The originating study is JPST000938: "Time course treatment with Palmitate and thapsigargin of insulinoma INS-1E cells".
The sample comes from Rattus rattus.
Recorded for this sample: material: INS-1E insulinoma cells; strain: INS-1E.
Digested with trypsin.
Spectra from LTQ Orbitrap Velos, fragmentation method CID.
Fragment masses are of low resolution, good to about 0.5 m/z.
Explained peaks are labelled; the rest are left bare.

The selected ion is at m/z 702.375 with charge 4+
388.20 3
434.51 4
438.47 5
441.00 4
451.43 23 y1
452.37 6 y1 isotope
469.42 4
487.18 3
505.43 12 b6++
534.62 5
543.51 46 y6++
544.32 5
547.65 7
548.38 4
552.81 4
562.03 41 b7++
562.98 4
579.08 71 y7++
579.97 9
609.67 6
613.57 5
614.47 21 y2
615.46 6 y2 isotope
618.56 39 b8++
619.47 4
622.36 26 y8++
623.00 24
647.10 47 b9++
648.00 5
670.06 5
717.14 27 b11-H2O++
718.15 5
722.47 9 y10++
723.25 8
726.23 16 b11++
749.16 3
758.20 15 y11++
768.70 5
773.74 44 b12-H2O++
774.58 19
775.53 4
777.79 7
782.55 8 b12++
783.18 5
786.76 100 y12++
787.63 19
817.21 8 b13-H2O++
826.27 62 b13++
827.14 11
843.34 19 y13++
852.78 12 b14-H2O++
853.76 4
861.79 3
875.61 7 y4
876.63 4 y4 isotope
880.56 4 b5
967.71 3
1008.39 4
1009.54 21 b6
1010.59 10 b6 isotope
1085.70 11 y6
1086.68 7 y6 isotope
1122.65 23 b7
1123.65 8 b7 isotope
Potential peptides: {"(itraq8)-ELM(ox)GEEILGASLSAPLTC(cam)YK(itraq8)": 0.99}
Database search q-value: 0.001; Observed mass: 2805.471 Da; Stretches of unproven order: E1-E5, P15-L16, T17-C18